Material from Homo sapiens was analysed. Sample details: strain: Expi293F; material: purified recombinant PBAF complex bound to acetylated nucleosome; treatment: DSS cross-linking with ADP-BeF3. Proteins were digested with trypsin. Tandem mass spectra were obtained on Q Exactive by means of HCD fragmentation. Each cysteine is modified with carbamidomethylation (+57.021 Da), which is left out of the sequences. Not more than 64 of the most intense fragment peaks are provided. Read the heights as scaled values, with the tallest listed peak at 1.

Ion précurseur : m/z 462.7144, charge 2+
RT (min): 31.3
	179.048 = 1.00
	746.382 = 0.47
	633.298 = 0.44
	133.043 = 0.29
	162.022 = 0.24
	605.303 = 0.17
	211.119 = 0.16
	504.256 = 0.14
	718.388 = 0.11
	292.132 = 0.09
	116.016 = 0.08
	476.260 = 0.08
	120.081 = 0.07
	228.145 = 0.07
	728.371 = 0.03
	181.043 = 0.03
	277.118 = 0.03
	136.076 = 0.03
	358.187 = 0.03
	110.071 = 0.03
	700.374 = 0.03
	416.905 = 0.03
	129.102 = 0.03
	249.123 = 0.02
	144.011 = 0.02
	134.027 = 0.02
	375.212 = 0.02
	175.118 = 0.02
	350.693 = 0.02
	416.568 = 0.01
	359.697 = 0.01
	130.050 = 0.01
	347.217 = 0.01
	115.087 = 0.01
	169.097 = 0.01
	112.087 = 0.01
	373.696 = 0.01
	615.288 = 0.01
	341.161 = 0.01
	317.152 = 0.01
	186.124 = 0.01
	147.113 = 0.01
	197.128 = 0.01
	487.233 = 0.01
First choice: ARFEELC - 98%
Mods: only the fixed ones
Formula: C39H61N11O13S
Calculated monoisotopic mass: 923.4171 Da
Matched intensity: 83%
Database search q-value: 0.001
Precursor neutral mass: 923.414 Da
Termini: one end was not made by the enzyme
Fragment ions:
179.048  y1+
746.382  b6+
633.298  b5+
133.043  imm. C(cam)
605.303  a5+
211.119  b2-NH3+
504.256  b4+
718.388  a6+
292.132  y2+
476.260  a4+
120.081  imm. F
228.145  b2+
728.371  b6-H2O+
277.118  int. FE
358.187  b3-NH3+
249.123  int. FE-CO
375.212  b3+
347.217  a3+
112.087  imm. R-NH3
373.696  b6++
615.288  b5-H2O+
317.152  b5++
487.233  b4-NH3+